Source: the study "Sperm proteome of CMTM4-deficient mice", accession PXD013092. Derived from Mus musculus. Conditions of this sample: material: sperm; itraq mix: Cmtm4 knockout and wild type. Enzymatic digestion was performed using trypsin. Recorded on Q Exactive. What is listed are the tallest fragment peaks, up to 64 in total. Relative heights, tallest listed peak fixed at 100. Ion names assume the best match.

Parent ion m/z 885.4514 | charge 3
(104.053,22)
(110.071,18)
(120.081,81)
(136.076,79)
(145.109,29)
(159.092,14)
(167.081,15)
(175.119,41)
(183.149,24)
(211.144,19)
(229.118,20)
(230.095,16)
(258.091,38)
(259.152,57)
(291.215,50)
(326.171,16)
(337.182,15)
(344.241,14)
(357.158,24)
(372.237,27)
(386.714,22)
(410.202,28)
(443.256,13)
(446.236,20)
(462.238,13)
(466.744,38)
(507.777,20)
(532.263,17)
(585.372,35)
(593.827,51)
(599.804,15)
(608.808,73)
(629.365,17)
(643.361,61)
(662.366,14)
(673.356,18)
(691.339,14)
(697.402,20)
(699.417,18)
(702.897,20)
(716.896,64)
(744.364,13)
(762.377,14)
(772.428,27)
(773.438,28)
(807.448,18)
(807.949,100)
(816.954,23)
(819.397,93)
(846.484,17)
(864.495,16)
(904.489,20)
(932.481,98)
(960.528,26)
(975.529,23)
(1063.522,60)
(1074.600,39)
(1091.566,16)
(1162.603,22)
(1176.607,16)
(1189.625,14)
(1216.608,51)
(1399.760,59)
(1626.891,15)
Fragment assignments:
  175.119 y(1)+
  585.372 y(5)+
  699.417 y(6)+
  846.484 y(7)+
  960.528 y(8)+
  1091.566 y(9)+
  1162.603 y(10)+
  673.356 b(4)+
  337.182 b(4)++
  772.428 b(5)+
  386.714 b(5)++
  443.256 b(6)++
  507.777 b(7)++
  1216.608 b(9)+
  608.808 b(9)++
  599.804 b(9)-H2O++
  104.053 immonium M
  120.081 immonium F
  136.076 immonium Y
  159.092 immonium W
  145.109 tag ion
ID: (itraq4)-RGWEVLESDLYAMNFNPIISR
Match confidence: firm
Alternative assignments: none found
Chemical formula: C117[13C]3H184N31[15N]O34S
Precursor mass error: -4.5 ppm
Intensity explained: 32%
Source protein: NAD(P)H dehydrogenase [quinone] 1 (Nqo1, Q64669)
Location: 33-53
Taxon: Mus musculus
Measured neutral mass: 2653.332 Da
Residues whose order the peaks leave open: R1-E4, S8-D9, L10-Y11, P17-S20